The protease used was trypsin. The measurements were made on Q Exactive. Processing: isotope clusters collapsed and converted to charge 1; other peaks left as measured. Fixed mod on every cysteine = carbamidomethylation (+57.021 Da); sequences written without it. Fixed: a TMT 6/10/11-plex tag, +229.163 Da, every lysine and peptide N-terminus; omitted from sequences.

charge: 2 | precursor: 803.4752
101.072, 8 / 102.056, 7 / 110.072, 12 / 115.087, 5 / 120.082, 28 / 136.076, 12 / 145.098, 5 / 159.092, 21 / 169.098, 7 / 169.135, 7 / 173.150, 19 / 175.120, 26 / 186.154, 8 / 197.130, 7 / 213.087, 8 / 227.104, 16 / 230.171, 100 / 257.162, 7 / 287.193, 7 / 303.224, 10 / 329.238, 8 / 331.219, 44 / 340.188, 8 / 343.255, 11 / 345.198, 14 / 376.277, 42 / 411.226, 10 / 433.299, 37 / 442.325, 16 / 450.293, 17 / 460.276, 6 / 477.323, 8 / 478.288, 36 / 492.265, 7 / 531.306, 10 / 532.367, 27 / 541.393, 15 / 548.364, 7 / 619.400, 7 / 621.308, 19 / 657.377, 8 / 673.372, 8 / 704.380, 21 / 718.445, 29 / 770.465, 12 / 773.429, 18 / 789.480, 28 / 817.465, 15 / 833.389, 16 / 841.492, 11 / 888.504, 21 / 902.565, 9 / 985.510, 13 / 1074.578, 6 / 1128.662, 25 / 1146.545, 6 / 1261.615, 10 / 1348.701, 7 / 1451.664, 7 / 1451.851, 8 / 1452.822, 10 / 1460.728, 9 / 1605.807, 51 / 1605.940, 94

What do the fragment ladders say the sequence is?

Charge 2+ and m/z 803.4752 put the neutral mass of the precursor at 1604.936 Da.

Beginning at water plus a proton (19.018), read the y ions from the C-terminus:
y1 376.277: +357.259 = K(+229.16)
y2 433.299: +57.022 = G
y3 532.367: +99.068 = V
y4 718.445: +186.078 = W
y5 789.480: +71.035 = A
y6 902.565: +113.085 = L/I
y8 1128.662: +226.097 = tentatively E + P, order unknown
Last y -> MH+ (whole peptide): 477.28 = tentatively F + T, after taking off the terminal +229.16, order unknown

Starting from a proton (1.007), the b series reads from the N-terminus:
b1 331.219: +330.212 = T with the terminal +229.16
b2 478.288: +147.069 = F
b4 704.380: +226.092 = tentatively E + P, order unknown
b5 817.465: +113.085 = L/I
b6 888.504: +71.039 = A
b7 1074.578: +186.074 = W
From the last b ion up to MH+ less water: 513.35 = tentatively K(+229.16) + R, order unknown

Combined: TF<226.092>LAWVGK. These steps give only the mass of each gap. Mass does not tell L from I, so L stands for either.

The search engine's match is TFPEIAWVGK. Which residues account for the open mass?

PE accounts for the 226.092 gap (calc. 226.095).
Total: 1604.933 Da calculated, 1604.936 Da from the precursor.

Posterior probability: 0.99
Fragment ions:
102.056	immonium E
120.082	immonium F
159.092	immonium W
230.171	tag ion
303.224	a1
331.219	b1
340.188	PEI internal
376.277	y1
411.226	PEIA internal
433.299	y2
450.293	a2
460.276	b2-H2O
478.288	b2
532.367	y3
704.380	b4
718.445	y4
789.480	y5
817.465	b5
888.504	b6
902.565	y6
1074.578	b7
1128.662	y8
1605.940	precursor